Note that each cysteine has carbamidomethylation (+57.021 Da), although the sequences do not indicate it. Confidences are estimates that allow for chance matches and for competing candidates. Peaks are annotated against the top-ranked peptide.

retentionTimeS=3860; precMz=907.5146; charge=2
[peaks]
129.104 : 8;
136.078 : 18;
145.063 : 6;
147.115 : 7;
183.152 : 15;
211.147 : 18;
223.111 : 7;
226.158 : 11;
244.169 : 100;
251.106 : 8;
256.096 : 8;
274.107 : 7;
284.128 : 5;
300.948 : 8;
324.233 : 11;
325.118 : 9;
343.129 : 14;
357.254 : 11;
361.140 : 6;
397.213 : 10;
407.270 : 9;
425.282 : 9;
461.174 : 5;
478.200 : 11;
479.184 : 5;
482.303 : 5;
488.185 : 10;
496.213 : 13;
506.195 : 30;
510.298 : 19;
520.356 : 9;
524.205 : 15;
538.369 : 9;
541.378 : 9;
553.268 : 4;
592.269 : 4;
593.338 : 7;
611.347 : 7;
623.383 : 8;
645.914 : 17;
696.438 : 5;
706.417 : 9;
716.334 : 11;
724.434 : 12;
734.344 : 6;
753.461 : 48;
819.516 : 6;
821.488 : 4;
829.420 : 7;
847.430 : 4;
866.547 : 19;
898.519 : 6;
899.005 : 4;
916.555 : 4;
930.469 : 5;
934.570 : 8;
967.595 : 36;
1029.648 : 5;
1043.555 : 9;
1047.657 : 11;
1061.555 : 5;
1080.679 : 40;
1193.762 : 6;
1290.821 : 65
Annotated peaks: 147.115 = y1+; 244.169 = y2+; 357.254 = y3+; 541.378 = y5+; 753.461 = y7+; 866.547 = y8+; 967.595 = y9+; 1080.679 = y10+; 1193.762 = y11+; 1290.821 = y12+; 645.914 = y12++; 696.438 = y13++; 251.106 = b2+; 524.205 = b5+; 734.344 = b7+; 847.430 = b8+; 1061.555 = b10+; 129.104 = y1-H2O+; 226.158 = y2-H2O+; 506.195 = b5-H2O+; 716.334 = b7-H2O+; 829.420 = b8-H2O+; 930.469 = b9-H2O+; 1043.555 = b10-H2O+; 223.111 = a2+; 496.213 = a5+; 899.005 = precursor-NH3++; 183.152 = int. PI-CO; 211.147 = int. PI; 256.096 = int. N[Deamidated]GT-H2O; 274.107 = int. N[Deamidated]GT; 284.128 = int. PDA; 324.233 = int. PIL; 361.140 = int. SN[Deamidated]GT; 397.213 = int. LPDA; 425.282 = int. TPIL; 510.298 = int. PDALI; 538.369 = int. PILTL; 136.078 = immonium Y
ID: YSN[Deamidated]GTPILTLPDALIPK (98%)
Mods: deamidation on N3; Molecular formula: C84H136N18O26; Calculated monoisotopic mass: 1812.9873 Da; Precursor error: +15.1 ppm; Intensity explained: 78%; Cleavages seen: 12 of 16; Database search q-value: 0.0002; Stretches of unproven order: Y1-S2, N3-G4, P11-D12, A13-L14

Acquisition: Sample details: material: bacterial cells; medium: meat simulation medium; time: exponential growth phase. Digestion protease: trypsin. Fragment spectra were generated by HCD and measured on Q Exactive HF-X.